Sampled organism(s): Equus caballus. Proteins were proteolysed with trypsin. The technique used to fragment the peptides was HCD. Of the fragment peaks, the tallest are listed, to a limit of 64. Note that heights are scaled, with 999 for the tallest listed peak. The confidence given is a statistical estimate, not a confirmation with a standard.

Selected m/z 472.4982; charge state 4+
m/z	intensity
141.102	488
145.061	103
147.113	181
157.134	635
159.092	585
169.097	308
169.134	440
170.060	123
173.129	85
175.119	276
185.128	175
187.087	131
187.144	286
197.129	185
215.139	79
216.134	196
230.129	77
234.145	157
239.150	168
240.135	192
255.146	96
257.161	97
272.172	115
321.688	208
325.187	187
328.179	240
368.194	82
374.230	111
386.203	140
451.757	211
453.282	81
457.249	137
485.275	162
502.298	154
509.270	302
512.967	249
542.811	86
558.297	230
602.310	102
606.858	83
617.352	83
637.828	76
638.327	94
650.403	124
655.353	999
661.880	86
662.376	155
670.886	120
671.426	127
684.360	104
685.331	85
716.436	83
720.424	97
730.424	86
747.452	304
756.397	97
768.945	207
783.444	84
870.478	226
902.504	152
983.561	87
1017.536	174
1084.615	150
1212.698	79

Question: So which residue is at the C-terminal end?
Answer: K (lysine).

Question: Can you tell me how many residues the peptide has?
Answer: Its length is 16 residues.

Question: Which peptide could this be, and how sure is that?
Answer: {"KQEVQAWDGEVRQVSK": "almost certain, 99%"}

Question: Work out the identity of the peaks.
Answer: y1 147.11, y2 234.15, y6 716.44, y8 902.50, y8++ 451.76, y9 1017.54, y9++ 509.27, y10++ 602.31, y11++ 637.83, b2 257.16, b3 386.20, b4 485.28, b6 684.36, y2-H2O 216.13, b2-H2O 239.15, b2-NH3 240.14, b3-H2O 368.19, imm. W 159.09, y11++ iso1 638.33